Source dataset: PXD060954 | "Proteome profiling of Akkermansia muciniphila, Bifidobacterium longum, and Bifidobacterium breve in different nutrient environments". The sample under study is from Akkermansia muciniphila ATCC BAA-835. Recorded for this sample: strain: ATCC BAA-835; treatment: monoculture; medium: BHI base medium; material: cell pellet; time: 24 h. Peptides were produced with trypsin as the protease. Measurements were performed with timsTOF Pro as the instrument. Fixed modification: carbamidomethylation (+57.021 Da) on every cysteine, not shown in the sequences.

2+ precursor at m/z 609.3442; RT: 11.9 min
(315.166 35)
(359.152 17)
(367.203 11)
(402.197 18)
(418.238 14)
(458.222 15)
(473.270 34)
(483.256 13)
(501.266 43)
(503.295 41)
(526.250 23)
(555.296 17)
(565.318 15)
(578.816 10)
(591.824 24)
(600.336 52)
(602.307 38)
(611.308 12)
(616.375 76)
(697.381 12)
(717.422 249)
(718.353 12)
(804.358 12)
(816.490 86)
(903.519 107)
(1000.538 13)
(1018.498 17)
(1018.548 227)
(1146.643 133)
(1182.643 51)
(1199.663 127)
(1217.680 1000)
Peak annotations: 315.166 = b3 | 402.197 = b4 | 473.270 = a5 | 483.256 = b5-H2O | 501.266 = b5 | 503.295 = y4 | 565.318 = y10-NH3^2 | 600.336 = p-H2O^2 | 602.307 = b6 | 616.375 = y5 | 697.381 = b7-H2O | 717.422 = y6 | 816.490 = y7 | 903.519 = y8 | 1000.538 = y9-H2O | 1018.548 = y9 | 1146.643 = y10 | 1217.680 = p
Candidate: AKDSVTLNTLR
How sure: 99%
PTMs: none
Matched intensity: 86%
Bonds covered: 7 of 10
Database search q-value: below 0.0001
Taxon: Akkermansia muciniphila